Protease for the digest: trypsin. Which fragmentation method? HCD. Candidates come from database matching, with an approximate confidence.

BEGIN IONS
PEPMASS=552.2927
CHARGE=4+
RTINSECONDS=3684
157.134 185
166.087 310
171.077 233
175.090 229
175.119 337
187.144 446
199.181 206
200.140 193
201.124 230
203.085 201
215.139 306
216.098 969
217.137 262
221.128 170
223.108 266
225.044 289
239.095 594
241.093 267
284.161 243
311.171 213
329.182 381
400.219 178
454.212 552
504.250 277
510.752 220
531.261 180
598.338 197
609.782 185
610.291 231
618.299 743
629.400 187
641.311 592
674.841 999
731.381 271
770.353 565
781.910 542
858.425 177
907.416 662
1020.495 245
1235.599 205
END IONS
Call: TNIAMLTILNTIHEHQNSR (prob. 0.99)
Modifications: none
Formula: C93H156N30O30S
Calculated mass: 2205.1324 Da
Precursor error: +4.2 ppm
Share of listed intensity explained: 69%
Bonds covered: 14 of 18
Neutral mass: 2205.142 Da
Stretches of unproven order: T1-N2, N10-T11, Q16-S18
Explained peaks:
175.119 y1
504.250 y4
641.311 y5
770.353 y6
907.416 y7
454.212 y7²⁺
1020.495 y8
510.752 y8²⁺
1235.599 y10
618.299 y10²⁺
674.841 y11²⁺
731.381 y12²⁺
781.910 y13²⁺
216.098 b2
329.182 b3
400.219 b4
531.261 b5
609.782 y10-NH3²⁺
311.171 b3-H2O
175.090 int(AM-CO)
187.144 int(LT-CO)
203.085 int(AM)
215.139 int(LT)